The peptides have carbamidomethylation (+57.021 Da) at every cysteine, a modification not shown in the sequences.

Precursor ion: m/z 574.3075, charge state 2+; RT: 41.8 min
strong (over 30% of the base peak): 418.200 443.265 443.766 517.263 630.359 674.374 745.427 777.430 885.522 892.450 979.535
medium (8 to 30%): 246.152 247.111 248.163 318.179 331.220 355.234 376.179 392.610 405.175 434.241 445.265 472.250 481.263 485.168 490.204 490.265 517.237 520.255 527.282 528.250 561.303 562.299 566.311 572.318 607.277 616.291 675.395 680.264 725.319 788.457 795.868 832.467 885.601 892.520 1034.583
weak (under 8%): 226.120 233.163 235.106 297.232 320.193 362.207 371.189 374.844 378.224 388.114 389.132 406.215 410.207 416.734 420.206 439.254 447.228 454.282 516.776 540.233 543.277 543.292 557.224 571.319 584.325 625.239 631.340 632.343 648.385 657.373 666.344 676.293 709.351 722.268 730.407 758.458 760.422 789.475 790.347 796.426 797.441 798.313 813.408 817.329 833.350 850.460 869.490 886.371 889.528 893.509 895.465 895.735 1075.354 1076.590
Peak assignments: 246.152 = y2 | 371.189 = b4 | 418.200 = y4 | 517.263 = y5 | 630.359 = y6 | 631.340 = b6 | 730.407 = b7 | 777.430 = y7 | 892.450 = y8 | 1076.590 = y10
Peptide: AAIDFLVGDAR, probability 99%
Chemical formula: C51H82N14O16
Precursor error: -2.5 ppm
Backbone bonds with an ion: 7 of 10
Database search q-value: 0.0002
Species: Caulobacter vibrioides
Observed mass: 1146.600 Da
Order not fixed by the main ion series: A2-I3, G8-D9, A10-R11

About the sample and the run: Sample organism: Caulobacter vibrioides NA1000. Conditions of this sample: strain: NA1000; medium: PYE. Peptides were produced with trypsin as the protease. Instrument for these spectra: timsTOF Pro.